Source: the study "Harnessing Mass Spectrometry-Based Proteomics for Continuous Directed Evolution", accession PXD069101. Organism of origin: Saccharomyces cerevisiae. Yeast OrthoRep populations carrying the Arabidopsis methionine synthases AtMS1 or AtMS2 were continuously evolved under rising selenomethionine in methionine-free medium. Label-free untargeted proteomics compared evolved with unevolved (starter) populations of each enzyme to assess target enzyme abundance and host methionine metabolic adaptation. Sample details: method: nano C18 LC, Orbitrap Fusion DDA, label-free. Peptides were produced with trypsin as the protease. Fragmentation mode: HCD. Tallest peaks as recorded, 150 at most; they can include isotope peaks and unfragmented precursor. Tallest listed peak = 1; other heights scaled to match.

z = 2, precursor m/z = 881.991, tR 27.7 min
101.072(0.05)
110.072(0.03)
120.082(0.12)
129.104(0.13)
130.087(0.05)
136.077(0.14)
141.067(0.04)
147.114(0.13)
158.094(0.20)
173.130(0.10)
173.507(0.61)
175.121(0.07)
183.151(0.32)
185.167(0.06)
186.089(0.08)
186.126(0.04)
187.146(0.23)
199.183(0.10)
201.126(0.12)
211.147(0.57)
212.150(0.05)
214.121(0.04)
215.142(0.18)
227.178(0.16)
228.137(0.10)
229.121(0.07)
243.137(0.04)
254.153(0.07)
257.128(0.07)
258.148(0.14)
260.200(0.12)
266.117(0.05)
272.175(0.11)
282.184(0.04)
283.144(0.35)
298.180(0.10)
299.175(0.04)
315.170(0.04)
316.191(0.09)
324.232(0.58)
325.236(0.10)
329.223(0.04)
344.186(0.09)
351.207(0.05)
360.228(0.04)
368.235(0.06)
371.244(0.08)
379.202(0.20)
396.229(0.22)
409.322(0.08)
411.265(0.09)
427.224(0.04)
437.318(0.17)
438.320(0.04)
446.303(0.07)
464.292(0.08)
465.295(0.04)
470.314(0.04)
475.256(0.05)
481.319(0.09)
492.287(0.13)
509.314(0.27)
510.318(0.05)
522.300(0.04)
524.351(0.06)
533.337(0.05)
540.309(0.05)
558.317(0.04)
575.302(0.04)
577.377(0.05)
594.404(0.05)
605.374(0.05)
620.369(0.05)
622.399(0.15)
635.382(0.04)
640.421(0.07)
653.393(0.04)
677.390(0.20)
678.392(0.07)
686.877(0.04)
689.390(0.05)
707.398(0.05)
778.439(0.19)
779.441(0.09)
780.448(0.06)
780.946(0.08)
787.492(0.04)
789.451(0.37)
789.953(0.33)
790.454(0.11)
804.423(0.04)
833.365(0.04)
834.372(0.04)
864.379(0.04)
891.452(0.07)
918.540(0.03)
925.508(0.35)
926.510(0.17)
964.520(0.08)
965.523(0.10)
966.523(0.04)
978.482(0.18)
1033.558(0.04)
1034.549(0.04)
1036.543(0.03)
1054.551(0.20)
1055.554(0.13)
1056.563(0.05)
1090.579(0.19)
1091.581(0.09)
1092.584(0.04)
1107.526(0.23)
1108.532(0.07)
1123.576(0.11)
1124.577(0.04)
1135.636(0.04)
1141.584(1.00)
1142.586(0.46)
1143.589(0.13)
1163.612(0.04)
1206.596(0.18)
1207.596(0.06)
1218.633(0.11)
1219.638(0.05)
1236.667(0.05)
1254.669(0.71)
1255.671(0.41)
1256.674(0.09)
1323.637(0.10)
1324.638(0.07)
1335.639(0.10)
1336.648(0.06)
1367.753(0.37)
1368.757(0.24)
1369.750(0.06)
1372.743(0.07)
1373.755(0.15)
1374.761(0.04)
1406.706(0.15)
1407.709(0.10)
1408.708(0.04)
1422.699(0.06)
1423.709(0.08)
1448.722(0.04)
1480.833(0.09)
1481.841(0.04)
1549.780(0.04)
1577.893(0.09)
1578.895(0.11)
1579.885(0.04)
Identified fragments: 147.114 is y1 +K | 260.200 is y2 +L | 446.303 is y4 +SV | 533.337 is y5 +S | 620.369 is y6 +S | 677.390 is y7 +G | 778.439 is y8 +T | 925.508 is y9 +F | 1054.551 is y10 +E | 1141.584 is y11 +S | 1254.669 is y12 +L | 1367.753 is y13 +L | 1480.833 is y14 +L | 1577.893 is y15 +P | 789.451 is y15++ | 186.089 is b2 +NA | 283.144 is b3 +P | 396.229 is b4 +L | 509.314 is b5 +L | 622.399 is b6 +L | 129.104 is y1-H2O | 130.087 is y1-NH3 | 1036.543 is y10-H2O | 1123.576 is y11-H2O | 1236.667 is y12-H2O | 266.117 is b3-NH3 | 379.202 is b4-NH3 | 492.287 is b5-NH3 | 605.374 is b6-NH3 | 158.094 is a2 | 368.235 is a4 | 481.319 is a5 | 594.404 is a6 | 173.130 is int LS-CO | 183.151 is int PL-CO | 199.183 is int LL-CO | 201.126 is int LS | 211.147 is int PL | 227.178 is int LL | 282.184 is int APL | 324.232 is int PLL | 437.318 is int PLLL | 524.351 is int PLLLS | 653.393 is int PLLLSE | 120.082 is imm. F | 212.150 is int PL 13C | 325.236 is int PLL 13C | 438.320 is int PLLL 13C | 510.318 is b5 13C | 678.392 is y7 13C | 779.441 is y8 13C | 780.448 is y8 13C2 | 789.953 is y15++ 13C | 790.454 is y15++ 13C2 | 926.510 is y9 13C | 1055.554 is y10 13C | 1056.563 is y10 13C2 | 1124.577 is y11-H2O 13C | 1142.586 is y11 13C | 1143.589 is y11 13C2 | 1255.671 is y12 13C | 1256.674 is y12 13C2 | 1368.757 is y13 13C | 1369.750 is y13 13C2 | 1481.841 is y14 13C | 1578.895 is y15 13C | 1579.885 is y15 13C2
Matches:
- NAPLLLSEFTGSSSVLK (secure, 99%)
Mods: none | Calculated monoisotopic mass: 1761.9513 Da | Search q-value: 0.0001 | Source protein: Trehalose synthase complex regulatory subunit TPS3 (TPS3, P38426) | Organism: Saccharomyces cerevisiae | Neutral mass: 1761.967 Da